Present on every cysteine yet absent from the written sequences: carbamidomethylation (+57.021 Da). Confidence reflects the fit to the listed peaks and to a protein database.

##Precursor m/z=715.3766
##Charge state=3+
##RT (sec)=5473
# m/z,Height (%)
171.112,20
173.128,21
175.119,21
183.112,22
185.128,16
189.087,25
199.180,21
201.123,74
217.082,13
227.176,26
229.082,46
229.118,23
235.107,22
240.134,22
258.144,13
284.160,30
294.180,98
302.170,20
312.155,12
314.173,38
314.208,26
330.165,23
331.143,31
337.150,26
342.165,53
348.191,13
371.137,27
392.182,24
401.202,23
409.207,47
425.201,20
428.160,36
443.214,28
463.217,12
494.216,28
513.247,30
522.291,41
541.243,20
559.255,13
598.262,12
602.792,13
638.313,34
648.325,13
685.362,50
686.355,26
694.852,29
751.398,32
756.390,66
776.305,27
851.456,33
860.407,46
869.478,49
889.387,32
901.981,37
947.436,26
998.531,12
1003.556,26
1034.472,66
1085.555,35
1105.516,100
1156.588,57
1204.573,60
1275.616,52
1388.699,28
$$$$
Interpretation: (ac)-ADLTSILLAVASSPDRSEEK
How sure: high, 99%
Modified residues: acetylation on the N-terminus
Bonds covered: 12 of 19
From protein: Importin N-terminal domain-containing protein (PHATRDRAFT_29967, B7G8T5)
Protein positions: 2-21
Organism: Phaeodactylum tricornutum
Observed mass: 2143.108 Da
Residues the ladder does not order: A1-D2, S5-I6, P14-D15, R16-K20
Ions assigned: y5 = 648.325 | y7 +PD = 860.407 | y8 +S = 947.436 | y9 +S = 1034.472 | y10 +A = 1105.516 | y11 +V = 1204.573 | y11++ = 602.792 | y12 +A = 1275.616 | y12++ = 638.313 | y13 +L = 1388.699 | y13++ = 694.852 | y14++ +L = 751.398 | y16++ +SI = 851.456 | y17++ +T = 901.981 | b2 +(ac)-AD = 229.082 | b3 +L = 342.165 | b4 +T = 443.214 | y2-H2O = 258.144 | y13-NH3++ = 686.355 | b4-H2O = 425.201 | a3 = 314.173 | int. LTS-H2O = 284.160 | int. LTS = 302.170 | int. DLT-H2O = 312.155 | int. SIL = 314.208 | int. DLT = 330.165
Looks chimeric with: EVCGIGCLVASELAYLDFK, charge 3, m/z 715.35; its peaks: b2 = 229.118 | y2 = 294.180 | y3 = 409.207 | y4 = 522.291 | b5 = 559.255 | y6 = 756.390 | b7 = 776.305 | y7 = 869.478 | b8 = 889.387 | y9 = 1085.555 | y10 = 1156.588

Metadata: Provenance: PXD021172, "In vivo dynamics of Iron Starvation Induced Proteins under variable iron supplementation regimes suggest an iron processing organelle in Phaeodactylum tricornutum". The sample was prepared from Phaeodactylum tricornutum. The sample: material: cells. The peptides result from digestion with trypsin. The instrument was Q Exactive Plus.